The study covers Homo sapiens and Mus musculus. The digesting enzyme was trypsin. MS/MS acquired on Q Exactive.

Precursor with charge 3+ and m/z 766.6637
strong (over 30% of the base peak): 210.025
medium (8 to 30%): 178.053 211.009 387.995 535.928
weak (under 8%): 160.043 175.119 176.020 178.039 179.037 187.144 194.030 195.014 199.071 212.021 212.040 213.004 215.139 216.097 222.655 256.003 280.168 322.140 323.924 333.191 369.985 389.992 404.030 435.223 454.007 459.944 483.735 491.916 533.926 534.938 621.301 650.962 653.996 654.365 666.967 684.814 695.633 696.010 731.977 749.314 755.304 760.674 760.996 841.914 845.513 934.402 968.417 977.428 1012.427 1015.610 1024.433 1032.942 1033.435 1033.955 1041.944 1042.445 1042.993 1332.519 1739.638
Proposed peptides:
* SQESGYYDRMDYEDDRLR, probability 0.90
Mods: none
Calculated mass: 2296.9655 Da
Error: +1.6 ppm
Explained intensity: 14%
Bonds covered: 7 of 17
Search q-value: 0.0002
Measured neutral mass: 2296.969 Da
Residues whose order the peaks leave open: S1-Q2, S4-D8, R9-D11, Y12-D14, R16-L17
Fragment matches: y1 = 175.119; y3²⁺ = 222.655; y4²⁺ = 280.168; y7²⁺ = 483.735; y10²⁺ = 684.814; y15²⁺ = 977.428; y16²⁺ = 1041.944; b2 = 216.097; b11 = 1332.519; b14 = 1739.638; y15-H2O²⁺ = 968.417; y16-H2O²⁺ = 1032.942; y16-NH3²⁺ = 1033.435; b2-NH3 = 199.071; y16²⁺ M+1 = 1042.445